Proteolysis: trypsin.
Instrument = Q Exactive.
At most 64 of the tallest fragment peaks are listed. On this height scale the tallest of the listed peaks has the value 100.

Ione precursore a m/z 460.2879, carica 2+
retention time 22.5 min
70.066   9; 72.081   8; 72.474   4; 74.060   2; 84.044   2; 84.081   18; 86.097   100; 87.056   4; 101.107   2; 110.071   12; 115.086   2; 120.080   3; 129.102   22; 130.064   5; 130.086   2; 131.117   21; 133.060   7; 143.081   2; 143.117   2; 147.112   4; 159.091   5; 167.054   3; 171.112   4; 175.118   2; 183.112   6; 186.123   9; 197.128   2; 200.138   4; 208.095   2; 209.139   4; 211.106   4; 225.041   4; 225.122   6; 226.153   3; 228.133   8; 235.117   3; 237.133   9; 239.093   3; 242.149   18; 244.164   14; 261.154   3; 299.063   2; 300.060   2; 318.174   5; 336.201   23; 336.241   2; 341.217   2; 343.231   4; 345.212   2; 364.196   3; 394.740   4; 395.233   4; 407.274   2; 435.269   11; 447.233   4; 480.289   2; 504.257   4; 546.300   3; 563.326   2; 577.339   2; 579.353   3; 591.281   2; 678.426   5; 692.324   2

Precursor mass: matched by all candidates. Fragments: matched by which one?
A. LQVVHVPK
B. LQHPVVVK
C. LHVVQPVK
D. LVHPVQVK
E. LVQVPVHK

Chosen: A (LQVVHVPK).

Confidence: 99%
Peaks accounted for: 147.112 is y1, 244.164 is y2, 343.231 is y3, 480.289 is y4, 579.353 is y5, 678.426 is y6, 242.149 is b2, 341.217 is b3, 577.339 is b5, 129.102 is y1-H2O, 130.086 is y1-NH3, 226.153 is y2-H2O, 395.233 is y7-NH3²⁺, 225.122 is b2-NH3, 197.128 is internal VP, 200.138 is internal QV-CO, 209.139 is internal VH-CO, 228.133 is internal QV, 237.133 is internal VH, 336.201 is internal VVH, 435.269 is internal VVHV, 70.066 is imm. P, 72.081 is imm. V, 84.044 is imm. Q-NH3, 84.081 is imm. K-NH3, 86.097 is imm. L/I, 101.107 is imm. K, 110.071 is imm. H